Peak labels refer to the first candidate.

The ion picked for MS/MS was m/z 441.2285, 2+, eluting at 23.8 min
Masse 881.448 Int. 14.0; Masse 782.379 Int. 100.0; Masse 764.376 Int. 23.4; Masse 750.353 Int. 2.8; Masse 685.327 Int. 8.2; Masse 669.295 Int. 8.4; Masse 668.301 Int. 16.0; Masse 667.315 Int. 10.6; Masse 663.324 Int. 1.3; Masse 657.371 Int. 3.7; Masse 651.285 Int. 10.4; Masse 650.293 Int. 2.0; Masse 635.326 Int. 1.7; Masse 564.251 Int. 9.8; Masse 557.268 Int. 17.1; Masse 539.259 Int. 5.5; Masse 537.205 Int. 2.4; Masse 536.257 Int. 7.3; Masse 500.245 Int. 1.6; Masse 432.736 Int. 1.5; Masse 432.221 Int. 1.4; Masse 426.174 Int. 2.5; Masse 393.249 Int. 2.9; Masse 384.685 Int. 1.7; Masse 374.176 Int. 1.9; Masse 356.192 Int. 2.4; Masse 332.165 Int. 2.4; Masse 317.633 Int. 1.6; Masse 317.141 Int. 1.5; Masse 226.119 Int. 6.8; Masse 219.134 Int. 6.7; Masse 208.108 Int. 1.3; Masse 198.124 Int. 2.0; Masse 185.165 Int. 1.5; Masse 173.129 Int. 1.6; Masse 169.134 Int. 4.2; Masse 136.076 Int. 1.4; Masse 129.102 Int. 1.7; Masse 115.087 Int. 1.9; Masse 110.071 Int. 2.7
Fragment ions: 219.134 (y2) | 356.192 (y3) | 500.245 (y5) | 557.268 (y6) | 685.327 (y7) | 782.379 (y8) | 663.324 (b7) | 332.165 (b7 2+) | 750.353 (b8) | 539.259 (y6-H2O) | 667.315 (y7-H2O) | 668.301 (y7-NH3) | 764.376 (y8-H2O) | 169.134 (a2) | 635.326 (a7) | 432.221 (p-H2O 2+) | 881.448 (p) | 198.124 (int PQ-CO) | 226.119 (int PQ) | 564.251 (int PQGGSH) | 110.071 (imm H)
Leading candidate: VPQGGSHSL
Chance of being right: 0.99
PTMs: none | Calculated monoisotopic mass: 880.4403 Da | Matched intensity: 81% | Bonds covered: 7 of 8 | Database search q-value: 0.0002 | Source protein: Basement membrane-specific heparan sulfate proteoglycan core protein (HSPG2, P98160) | Protein positions: 1688-1696 | Organism: Homo sapiens

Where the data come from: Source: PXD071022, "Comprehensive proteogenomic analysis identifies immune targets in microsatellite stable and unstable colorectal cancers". The material is from Homo sapiens. Sample details: material: primary tumor tissue (colon); clinical group: colorectal adenocarcinoma; extract: HLA class I peptides (W6/32 immunoprecipitation). Protease: none. The mass spectrometer used for acquisition was Orbitrap Ascend.